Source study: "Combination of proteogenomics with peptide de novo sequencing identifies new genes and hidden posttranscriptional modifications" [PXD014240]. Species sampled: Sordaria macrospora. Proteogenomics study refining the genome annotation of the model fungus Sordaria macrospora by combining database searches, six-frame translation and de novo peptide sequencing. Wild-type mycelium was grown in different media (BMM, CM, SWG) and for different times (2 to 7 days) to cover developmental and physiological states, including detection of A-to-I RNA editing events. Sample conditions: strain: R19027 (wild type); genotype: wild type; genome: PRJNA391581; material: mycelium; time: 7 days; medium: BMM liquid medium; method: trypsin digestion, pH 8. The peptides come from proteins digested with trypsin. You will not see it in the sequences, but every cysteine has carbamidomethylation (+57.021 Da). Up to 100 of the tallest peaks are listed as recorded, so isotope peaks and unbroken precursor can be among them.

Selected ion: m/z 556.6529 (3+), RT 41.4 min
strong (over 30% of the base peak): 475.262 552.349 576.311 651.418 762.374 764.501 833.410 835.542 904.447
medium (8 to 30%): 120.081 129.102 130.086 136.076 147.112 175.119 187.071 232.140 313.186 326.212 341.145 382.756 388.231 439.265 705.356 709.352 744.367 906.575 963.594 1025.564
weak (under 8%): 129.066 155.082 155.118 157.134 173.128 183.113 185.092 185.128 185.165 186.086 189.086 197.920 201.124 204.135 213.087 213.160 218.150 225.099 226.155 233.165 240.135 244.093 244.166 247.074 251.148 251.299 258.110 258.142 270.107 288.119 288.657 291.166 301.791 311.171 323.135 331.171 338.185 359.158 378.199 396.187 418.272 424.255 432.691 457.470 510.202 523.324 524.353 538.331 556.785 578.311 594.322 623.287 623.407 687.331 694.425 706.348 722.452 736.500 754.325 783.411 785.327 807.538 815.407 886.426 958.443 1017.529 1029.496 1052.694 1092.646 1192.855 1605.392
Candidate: KGGPVIVLAAGETSGVGR
Confidence: very strong, 99%
Other possibilities: none close
Modifications: none
Monoisotopic mass: 1666.9366 Da
Precursor error: +0.2 ppm
Intensity explained: 72%
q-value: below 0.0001
Protein match: Uncharacterized protein (SMACR_01511, A0A8S8ZJU7)
Protein positions: 96-113
Protein's organism: Sordaria macrospora
Neutral mass: 1666.937 Da
Peaks accounted for:
129.066  int AG
155.082  int GP
157.134  int LA-CO
175.119  y1
185.128  int LA
185.165  int VI-CO
187.071  int GE
189.086  int TS
213.160  int VI
232.140  y2
258.110  int AGE
270.107  int GET-H2O
288.119  int GET
288.657  y6^2
311.171  int GGPV
313.186  int LAAG
326.212  b7^2
359.158  int AGET
382.756  b8^2
388.231  y4
418.272  b9^2
439.265  b5
475.262  y5
524.353  a6
552.349  b6
576.311  y6
651.418  b7
705.356  y7
744.367  y8-H2O
762.374  y8
764.501  b8
815.407  y9-H2O
833.410  y9
835.542  b9
886.426  y10-H2O
904.447  y10
906.575  b10
963.594  b11
1017.529  y11
1092.646  b12